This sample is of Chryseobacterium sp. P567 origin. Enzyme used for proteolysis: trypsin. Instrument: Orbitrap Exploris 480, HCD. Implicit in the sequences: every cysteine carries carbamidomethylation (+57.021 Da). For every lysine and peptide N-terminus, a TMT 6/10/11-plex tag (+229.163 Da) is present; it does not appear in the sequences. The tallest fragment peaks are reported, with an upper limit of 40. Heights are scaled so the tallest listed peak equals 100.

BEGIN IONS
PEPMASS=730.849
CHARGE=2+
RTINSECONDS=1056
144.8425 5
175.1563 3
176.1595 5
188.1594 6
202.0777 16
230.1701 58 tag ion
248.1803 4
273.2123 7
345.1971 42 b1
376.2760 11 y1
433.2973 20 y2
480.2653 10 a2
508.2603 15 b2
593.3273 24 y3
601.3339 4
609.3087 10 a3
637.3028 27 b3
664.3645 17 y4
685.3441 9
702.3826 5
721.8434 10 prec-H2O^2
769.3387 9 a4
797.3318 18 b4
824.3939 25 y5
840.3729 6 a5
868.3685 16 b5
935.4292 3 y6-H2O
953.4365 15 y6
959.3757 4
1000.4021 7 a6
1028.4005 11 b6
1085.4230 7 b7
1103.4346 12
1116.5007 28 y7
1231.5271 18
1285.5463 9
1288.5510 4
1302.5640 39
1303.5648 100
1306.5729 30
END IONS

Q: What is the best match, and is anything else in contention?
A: DYECACGK - 99%

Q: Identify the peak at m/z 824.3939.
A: The ion observed at m/z 824.3939 is y5. It represents the last 5 residues (CACGK), charge 1+.

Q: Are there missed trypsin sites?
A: No site was missed.